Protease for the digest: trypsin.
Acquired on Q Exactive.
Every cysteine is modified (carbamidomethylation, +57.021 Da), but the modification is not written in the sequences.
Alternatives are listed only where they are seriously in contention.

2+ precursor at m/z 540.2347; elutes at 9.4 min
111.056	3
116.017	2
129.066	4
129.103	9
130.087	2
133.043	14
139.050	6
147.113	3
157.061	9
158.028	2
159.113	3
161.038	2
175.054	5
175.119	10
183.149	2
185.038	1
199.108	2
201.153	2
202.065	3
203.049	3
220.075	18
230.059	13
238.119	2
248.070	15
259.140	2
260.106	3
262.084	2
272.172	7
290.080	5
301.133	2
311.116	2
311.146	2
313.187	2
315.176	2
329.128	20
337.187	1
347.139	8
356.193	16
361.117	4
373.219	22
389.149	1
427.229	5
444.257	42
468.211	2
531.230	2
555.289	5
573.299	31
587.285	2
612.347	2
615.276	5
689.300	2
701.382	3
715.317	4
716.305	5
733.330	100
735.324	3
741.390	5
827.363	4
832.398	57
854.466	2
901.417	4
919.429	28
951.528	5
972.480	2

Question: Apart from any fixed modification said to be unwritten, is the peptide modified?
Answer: No.

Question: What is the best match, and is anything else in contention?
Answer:
1) CSVCEAPTR | 0.99

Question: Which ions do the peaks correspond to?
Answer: 133.04: a1+, 175.12: y1+, 199.11: int PT, 220.08: a2+, 230.06: b2-H2O+, 248.07: b2+, 259.14: y2-NH3+, 260.11: int VC, 262.08: int CE-CO, 290.08: int CE, 329.13: b3-H2O+, 347.14: b3+, 356.19: y3-NH3+, 361.12: int CEA, 373.22: y3+, 389.15: int VCE, 427.23: y4-NH3+, 444.26: y4+, 531.23: precursor-H2O++, 555.29: y5-H2O+, 573.30: y5+, 715.32: y6-H2O+, 716.31: y6-NH3+, 733.33: y6+, 832.40: y7+, 901.42: y8-H2O+, 919.43: y8+

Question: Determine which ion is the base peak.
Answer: The ion observed at m/z 733.330 is y6+. It represents the last 6 residues (CEAPTR), charge 1+.